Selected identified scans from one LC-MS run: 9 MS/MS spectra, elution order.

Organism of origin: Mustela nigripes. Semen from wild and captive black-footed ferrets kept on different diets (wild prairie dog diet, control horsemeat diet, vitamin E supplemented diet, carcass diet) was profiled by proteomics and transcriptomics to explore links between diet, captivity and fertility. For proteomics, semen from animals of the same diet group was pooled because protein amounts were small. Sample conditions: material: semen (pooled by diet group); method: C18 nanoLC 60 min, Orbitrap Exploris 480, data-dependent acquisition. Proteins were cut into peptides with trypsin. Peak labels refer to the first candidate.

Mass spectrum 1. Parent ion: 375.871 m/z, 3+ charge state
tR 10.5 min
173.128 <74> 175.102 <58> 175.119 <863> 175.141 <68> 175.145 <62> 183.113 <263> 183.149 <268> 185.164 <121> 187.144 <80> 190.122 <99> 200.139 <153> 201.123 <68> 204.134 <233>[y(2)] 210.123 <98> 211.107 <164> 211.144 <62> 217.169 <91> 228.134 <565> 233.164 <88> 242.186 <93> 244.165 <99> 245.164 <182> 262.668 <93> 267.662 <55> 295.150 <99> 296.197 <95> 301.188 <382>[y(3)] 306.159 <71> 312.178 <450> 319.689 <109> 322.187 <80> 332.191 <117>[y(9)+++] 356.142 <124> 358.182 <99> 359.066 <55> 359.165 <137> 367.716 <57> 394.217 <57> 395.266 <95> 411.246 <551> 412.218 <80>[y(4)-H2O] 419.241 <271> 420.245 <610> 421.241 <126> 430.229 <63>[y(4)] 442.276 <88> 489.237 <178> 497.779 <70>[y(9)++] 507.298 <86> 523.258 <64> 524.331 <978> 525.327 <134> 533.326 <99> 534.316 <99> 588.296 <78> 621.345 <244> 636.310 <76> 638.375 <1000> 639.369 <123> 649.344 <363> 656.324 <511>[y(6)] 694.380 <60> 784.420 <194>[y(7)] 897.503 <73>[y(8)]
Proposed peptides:
- MPLKPEEPGK [strong]
Calculated mass: 1124.5900 Da | Order not shown by the fragments: P5-E6, G9-K10

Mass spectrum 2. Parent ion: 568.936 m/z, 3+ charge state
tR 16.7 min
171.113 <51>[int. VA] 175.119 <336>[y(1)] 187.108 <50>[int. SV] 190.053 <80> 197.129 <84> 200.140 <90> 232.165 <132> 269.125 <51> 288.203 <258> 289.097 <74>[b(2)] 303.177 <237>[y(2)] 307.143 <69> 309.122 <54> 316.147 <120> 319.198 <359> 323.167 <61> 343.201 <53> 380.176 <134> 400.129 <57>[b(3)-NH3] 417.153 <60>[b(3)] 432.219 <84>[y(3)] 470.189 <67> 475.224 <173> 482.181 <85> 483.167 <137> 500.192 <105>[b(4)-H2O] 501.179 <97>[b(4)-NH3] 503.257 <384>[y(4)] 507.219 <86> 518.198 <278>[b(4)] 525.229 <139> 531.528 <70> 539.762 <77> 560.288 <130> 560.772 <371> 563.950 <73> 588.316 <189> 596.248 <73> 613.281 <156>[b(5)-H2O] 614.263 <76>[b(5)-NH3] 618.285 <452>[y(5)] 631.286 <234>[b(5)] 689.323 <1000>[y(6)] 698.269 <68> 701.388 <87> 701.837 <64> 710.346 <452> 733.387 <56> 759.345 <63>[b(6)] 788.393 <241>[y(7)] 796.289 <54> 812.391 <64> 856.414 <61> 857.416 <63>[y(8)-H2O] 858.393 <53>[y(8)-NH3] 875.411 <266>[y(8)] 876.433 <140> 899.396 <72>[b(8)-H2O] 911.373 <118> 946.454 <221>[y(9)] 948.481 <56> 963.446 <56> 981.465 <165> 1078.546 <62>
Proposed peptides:
- QC(+57.02)QTLQASVADAEQR [very strong]
Calculated mass: 1703.7897 Da | Order not shown by the fragments: Q1-C2

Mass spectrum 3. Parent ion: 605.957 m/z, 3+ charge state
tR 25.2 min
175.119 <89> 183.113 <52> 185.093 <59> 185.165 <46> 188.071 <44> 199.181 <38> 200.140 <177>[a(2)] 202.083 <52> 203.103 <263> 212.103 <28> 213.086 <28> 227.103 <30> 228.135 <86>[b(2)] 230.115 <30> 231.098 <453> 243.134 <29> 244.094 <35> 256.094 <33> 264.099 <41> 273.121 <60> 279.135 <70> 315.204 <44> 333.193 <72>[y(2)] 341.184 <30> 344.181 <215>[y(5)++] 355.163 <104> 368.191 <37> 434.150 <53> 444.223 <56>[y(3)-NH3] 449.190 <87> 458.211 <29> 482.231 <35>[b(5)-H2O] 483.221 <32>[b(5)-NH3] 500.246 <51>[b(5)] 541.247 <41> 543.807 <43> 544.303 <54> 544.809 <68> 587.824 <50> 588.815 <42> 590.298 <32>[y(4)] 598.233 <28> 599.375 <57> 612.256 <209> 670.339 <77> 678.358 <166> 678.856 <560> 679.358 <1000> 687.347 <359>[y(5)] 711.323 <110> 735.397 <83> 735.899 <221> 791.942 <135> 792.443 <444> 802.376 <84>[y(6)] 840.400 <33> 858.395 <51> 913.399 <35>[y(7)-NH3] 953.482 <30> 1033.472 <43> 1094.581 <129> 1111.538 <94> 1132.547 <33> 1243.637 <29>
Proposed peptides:
- NLNSAIGTDQDPEQWK [strong]
Calculated mass: 1814.8435 Da | Order not shown by the fragments: N1-L2, N3-A5, I6-Q10, E13-Q14, W15-K16

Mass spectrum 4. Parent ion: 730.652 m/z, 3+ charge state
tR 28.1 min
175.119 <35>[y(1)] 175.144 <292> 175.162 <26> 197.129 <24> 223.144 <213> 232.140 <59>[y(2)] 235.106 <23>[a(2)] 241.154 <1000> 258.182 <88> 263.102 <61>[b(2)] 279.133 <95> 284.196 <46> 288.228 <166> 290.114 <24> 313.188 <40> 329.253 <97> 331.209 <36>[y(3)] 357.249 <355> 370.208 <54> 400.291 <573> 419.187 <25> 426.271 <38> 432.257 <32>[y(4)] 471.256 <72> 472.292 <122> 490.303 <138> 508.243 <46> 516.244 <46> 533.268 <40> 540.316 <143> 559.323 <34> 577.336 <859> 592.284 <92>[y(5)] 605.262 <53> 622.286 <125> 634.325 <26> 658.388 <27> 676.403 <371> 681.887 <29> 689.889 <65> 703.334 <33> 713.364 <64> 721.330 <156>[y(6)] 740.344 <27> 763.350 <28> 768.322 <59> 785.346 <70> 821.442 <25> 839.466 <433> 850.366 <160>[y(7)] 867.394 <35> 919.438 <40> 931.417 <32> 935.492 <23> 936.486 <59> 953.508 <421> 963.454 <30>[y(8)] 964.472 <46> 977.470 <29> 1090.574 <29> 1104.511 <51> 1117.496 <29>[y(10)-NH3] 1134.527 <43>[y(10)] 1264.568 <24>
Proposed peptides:
- FDYSGVGNSEGNLEEC(+57.02)TVGR [strong]
Calculated mass: 2188.9331 Da | Order not shown by the fragments: F1-D2, Y3-E10, G11-N12

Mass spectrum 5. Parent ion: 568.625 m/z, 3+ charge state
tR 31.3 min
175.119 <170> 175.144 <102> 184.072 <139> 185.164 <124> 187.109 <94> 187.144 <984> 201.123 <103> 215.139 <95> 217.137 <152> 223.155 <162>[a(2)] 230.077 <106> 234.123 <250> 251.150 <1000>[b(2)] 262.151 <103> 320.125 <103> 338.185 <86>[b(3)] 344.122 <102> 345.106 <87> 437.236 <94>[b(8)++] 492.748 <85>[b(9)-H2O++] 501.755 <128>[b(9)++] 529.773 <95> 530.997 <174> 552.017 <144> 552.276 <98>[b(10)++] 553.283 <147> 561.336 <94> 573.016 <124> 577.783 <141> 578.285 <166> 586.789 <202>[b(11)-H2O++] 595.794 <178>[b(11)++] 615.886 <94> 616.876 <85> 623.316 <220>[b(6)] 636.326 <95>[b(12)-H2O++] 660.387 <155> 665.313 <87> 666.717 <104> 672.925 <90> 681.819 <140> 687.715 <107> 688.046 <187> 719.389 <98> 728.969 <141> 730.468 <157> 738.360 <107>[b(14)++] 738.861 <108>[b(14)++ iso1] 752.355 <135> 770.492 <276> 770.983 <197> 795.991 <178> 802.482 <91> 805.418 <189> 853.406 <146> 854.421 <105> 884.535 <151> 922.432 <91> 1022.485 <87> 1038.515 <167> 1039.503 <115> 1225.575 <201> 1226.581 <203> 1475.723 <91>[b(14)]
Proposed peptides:
- LHSGIDLHETSVADLP [very strong]
Calculated mass: 1702.8526 Da | Order not shown by the fragments: L1-H2, G4-D6, L7-H8, V12-D14, L15-P16

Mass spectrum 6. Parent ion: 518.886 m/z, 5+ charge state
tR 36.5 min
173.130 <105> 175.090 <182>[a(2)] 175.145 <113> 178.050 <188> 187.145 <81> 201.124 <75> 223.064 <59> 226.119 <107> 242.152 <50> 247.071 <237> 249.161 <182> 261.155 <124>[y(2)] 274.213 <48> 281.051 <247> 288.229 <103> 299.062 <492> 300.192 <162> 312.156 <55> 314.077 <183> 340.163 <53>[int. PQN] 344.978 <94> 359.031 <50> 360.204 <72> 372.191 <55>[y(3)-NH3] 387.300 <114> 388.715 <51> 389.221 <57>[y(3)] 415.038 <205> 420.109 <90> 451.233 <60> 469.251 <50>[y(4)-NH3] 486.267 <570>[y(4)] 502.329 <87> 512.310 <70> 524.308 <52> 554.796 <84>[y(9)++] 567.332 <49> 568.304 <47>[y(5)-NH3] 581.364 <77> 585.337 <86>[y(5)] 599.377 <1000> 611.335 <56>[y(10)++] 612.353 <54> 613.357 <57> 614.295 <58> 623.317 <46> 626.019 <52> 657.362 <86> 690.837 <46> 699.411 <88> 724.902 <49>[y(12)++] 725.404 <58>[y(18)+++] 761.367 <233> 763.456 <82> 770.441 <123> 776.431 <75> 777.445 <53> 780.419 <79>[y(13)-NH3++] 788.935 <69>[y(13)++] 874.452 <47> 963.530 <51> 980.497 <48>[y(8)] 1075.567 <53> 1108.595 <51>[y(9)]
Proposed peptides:
- MATLKDQLIQNLLKEEHVPQNK [strong]
Calculated mass: 2589.3949 Da | Order not shown by the fragments: M1-L4, K5-I9, N11-L12, E15-H17, N21-K22

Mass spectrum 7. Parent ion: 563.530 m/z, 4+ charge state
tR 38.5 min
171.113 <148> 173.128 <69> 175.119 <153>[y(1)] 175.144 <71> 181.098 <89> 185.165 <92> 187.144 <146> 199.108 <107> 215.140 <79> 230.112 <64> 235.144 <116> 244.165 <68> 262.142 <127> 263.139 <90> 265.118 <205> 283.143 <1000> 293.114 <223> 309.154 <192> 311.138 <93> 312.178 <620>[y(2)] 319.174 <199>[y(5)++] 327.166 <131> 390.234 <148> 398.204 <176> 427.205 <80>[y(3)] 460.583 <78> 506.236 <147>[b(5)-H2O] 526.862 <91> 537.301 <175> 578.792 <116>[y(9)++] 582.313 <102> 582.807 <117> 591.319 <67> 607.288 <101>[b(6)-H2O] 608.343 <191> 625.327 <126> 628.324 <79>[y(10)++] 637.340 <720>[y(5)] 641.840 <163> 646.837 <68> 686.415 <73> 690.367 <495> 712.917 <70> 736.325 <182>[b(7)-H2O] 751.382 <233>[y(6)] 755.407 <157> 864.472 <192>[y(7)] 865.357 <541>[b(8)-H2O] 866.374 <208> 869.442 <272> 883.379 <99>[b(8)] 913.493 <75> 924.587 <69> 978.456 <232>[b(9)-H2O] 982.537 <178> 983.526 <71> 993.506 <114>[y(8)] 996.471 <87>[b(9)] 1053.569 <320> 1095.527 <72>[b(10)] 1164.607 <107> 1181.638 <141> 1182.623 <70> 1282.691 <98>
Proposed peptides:
- EGSIHTEEIVYELNPLDHR [very strong]
Calculated mass: 2250.0917 Da | Order not shown by the fragments: E1-E8, P15-L16

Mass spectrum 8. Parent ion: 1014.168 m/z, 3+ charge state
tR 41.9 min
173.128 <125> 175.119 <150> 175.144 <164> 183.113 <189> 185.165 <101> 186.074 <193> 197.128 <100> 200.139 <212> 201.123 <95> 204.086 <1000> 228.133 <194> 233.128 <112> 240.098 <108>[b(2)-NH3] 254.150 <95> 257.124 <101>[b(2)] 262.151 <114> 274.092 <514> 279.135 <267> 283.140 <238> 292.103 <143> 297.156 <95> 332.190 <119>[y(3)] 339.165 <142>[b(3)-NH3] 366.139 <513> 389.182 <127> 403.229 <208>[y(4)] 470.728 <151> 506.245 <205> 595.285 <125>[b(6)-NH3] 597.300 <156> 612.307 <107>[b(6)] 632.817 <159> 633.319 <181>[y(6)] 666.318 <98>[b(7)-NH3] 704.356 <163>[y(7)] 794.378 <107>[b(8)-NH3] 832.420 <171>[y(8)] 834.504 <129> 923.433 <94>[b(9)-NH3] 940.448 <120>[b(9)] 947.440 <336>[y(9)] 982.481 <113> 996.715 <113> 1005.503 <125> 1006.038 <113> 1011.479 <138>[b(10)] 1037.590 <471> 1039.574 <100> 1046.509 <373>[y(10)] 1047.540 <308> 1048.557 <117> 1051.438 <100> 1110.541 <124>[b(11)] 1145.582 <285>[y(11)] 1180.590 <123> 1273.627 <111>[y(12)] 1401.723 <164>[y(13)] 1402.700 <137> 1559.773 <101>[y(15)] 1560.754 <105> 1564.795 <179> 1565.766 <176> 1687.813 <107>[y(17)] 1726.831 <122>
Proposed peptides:
- QQVQGAAQEAVTAAGASAQQVVDQATEAGQK [very strong]
Calculated mass: 3039.4857 Da | Order not shown by the fragments: V3-A6, A7-E9, T12-A14, G15-A16, S17-A18, T26-E27, G29-K31

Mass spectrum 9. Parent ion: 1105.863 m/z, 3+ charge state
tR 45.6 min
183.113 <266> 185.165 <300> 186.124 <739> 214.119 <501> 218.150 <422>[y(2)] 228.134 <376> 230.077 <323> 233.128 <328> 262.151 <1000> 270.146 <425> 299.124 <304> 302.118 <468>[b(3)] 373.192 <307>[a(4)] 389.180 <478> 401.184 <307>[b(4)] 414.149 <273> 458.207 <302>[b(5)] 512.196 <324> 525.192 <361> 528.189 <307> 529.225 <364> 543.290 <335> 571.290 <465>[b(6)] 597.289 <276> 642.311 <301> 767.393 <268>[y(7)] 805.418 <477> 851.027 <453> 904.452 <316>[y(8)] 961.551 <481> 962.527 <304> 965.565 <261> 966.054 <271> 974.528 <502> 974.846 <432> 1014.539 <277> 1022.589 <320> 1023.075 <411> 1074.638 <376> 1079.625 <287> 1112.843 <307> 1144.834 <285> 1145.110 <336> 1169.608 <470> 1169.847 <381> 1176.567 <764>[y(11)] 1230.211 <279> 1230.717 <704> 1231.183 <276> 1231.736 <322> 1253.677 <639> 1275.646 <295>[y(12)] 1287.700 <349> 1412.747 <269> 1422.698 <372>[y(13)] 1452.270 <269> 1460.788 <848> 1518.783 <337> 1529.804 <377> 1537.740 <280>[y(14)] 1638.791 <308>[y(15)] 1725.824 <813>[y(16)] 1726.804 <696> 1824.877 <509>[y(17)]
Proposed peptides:
- GPM(+15.99)VGILAYTEDEVVSTDFVGNTHSSIFDAK [strong]
Calculated mass: 3314.5653 Da | Order not shown by the fragments: G1-M3, L7-V14, G21-T23, S25-D29, A30-K31